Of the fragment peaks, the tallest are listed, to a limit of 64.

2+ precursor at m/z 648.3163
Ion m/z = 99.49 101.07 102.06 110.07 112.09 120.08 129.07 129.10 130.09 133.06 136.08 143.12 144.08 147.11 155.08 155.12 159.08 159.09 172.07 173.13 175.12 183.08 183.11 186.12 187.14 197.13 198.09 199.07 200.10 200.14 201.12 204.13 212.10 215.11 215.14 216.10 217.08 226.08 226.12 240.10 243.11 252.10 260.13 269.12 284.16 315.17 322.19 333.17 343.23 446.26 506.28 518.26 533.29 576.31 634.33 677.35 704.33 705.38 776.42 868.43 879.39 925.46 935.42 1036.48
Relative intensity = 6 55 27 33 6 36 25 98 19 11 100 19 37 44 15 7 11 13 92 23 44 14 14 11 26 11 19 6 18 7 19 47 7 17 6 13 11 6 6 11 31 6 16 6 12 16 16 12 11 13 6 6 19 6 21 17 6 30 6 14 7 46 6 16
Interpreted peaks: 101.07 [imm. Q]; 102.06 [imm. E]; 129.07 [internal-GA]; 129.10 [y(1)-H2O]; 130.09 [y(1)-NH3]; 136.08 [imm. Y]; 144.08 [a(2)]; 147.11 [y(1)]; 172.07 [b(2)]; 173.13 [internal-SL-CO]; 183.11 [internal-SL-H2O]; 186.12 [y(2)-H2O]; 200.10 [internal-AQ]; 201.12 [internal-SL]; 204.13 [y(2)]; 215.11 [a(3)]; 243.11 [b(3)]; 315.17 [y(3)-H2O]; 333.17 [y(3)]; 446.26 [y(4)]; 518.26 [y(10)-H2O^2+]; 533.29 [y(5)]; 634.33 [y(6)]; 705.38 [y(7)]; 868.43 [y(8)]; 925.46 [y(9)]; 1036.48 [y(10)-NH3]
Call: (cam)-GGAQGYATSLEGK
Confidence in the match: 70%
Measured neutral mass: 1294.618 Da

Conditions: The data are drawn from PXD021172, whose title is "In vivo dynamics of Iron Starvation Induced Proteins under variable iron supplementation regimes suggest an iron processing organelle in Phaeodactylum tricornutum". Sample: Phaeodactylum tricornutum. Proteins were subjected to digestion with trypsin. Instrument = Q Exactive Plus.